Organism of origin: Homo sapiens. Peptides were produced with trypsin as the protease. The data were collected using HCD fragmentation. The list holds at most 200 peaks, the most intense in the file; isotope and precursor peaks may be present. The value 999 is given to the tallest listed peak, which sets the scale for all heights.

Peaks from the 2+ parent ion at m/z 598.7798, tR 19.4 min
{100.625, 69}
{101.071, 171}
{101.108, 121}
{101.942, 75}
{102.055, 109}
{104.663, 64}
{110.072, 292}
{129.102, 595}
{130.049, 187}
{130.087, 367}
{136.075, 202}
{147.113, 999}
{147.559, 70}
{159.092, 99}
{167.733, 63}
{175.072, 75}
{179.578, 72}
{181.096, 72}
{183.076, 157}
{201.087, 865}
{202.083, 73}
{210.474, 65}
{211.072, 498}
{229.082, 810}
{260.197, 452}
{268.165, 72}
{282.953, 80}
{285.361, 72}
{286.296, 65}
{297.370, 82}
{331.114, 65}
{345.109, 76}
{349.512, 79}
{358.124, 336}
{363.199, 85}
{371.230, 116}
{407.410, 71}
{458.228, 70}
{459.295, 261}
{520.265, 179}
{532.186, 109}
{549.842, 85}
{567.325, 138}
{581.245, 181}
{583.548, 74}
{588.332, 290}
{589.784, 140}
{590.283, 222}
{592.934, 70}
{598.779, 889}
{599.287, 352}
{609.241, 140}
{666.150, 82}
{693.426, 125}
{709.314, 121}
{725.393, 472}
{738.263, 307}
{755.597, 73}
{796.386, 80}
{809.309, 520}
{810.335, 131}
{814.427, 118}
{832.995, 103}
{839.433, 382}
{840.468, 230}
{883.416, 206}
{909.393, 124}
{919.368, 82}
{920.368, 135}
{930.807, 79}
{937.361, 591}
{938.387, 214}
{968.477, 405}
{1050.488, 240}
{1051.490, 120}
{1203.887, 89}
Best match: (ac)-DAENHEAQLK
Certainty: 99%
Protein match: Nuclear migration protein nudC (NUDC, Q9Y266) | Residues: 124-133 | Measured neutral mass: 1195.545 Da | Residues the ladder does not order: none
What each peak is: 147.113 y1, 598.779 parent 2+, 201.087 a2, 229.082 b2, 129.102 y1-H2O, 937.361 b8, 809.309 b7, 211.072 b2-H2O, 725.393 y6, 260.197 y2, 968.477 y8, 839.433 y7, 130.087 y1-NH3, 358.124 b3, 738.263 b6, 110.072 immonium H, 588.332 y5, 459.295 y4, 130.049 a1, 520.265 y9 2+, 101.071 immonium Q, 589.784 parent-H2O 2+, 101.108 immonium K, 371.230 y3-NH3, 102.055 immonium E, 363.199 y6 2+, 919.368 b8-H2O